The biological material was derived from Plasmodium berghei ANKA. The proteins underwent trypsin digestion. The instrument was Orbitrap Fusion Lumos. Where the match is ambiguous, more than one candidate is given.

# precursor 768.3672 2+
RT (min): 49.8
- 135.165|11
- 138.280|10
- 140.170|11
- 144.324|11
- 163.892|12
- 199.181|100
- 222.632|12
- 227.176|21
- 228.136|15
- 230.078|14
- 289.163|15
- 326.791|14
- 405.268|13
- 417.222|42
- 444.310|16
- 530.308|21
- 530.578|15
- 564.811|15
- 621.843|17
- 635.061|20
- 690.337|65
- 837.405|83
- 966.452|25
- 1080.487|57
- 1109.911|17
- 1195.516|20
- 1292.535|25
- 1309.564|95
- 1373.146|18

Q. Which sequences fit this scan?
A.
* IINDNEFC(+57.02)IQNR 0.99

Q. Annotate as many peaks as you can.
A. 289.163 is y2 | 417.222 is y3 | 530.308 is y4 | 690.337 is y5 | 837.405 is y6 | 966.452 is y7 | 1080.487 is y8 | 1195.516 is y9 | 1309.564 is y10 | 227.176 is b2 | 1292.535 is y10-17 | 199.181 is a2 | 228.136 is internal-IN | 230.078 is internal-ND

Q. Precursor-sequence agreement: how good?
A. Error 0.0 ppm vs. calculated m/z 768.3672.

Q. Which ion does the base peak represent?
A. Peak m/z 199.181 -> a2: the first 2 residues (II), charge 1+, minus CO.

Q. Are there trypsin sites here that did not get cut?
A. None present.